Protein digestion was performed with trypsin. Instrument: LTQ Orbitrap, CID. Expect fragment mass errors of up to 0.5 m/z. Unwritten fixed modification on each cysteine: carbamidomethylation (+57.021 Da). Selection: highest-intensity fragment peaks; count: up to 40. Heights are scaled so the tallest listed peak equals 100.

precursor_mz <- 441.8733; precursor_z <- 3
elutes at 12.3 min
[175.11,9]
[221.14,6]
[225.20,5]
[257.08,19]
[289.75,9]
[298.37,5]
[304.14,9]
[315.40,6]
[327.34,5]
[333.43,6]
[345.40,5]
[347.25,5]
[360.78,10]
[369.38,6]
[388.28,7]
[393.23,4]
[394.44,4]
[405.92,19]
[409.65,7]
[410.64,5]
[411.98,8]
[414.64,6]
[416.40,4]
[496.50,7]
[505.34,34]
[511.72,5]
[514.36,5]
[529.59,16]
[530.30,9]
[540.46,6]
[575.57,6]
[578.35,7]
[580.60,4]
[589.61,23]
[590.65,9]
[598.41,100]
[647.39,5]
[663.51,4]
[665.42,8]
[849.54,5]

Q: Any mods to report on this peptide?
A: No.

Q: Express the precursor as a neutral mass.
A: It is 1322.598 Da, since (m/z − 1.00728) × 3 gives that value.

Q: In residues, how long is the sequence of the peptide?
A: 10 residues in total.

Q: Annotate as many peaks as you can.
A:
175.11,y1
304.14,y2
221.14,y3++
578.35,y4
665.42,y5
333.43,y5++
849.54,y7
505.34,y8++
598.41,y9++
315.40,b2
575.57,b9++
647.39,y5-H2O
589.61,y9-H2O++

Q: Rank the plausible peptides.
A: KWCALSHHER
Conf.: almost certain

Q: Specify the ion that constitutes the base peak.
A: m/z 598.41: y9++, the last 9 residues (WCALSHHER), charge 2+.

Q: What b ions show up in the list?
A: b2 and b9.